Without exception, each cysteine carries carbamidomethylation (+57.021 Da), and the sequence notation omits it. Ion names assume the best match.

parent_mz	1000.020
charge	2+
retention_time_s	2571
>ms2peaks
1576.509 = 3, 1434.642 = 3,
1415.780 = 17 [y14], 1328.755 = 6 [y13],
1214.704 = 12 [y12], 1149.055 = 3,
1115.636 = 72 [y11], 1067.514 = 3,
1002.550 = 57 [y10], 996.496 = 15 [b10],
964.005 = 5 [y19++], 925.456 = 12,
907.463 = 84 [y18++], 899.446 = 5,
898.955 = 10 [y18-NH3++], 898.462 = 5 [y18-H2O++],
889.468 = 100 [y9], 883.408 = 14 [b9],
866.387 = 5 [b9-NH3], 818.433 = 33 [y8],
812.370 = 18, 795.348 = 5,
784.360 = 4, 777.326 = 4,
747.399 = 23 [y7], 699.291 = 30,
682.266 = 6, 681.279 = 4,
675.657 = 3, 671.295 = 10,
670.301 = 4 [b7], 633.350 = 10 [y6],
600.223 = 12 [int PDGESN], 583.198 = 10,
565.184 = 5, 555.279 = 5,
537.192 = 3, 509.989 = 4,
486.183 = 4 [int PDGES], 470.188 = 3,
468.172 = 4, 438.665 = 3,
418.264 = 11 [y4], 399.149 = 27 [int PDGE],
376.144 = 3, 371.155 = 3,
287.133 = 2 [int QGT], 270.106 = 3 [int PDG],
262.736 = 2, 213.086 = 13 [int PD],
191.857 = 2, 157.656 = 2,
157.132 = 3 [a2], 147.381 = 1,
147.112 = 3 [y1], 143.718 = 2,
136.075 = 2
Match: ALPDGESNVLIAANSQGTIK picked at isotope +1, probability 90%
Elemental formula: C85H144N24O31 | Bonds covered: 13 of 19 | From protein: E3 ubiquitin-protein ligase COP1 (COP1, Q8NHY2) | Species: Homo sapiens | Measured neutral mass: 1998.025 Da (M+1 peak)

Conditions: Species: Homo sapiens. Proteins were cut into peptides with trypsin. Spectra were acquired by HCD fragmentation.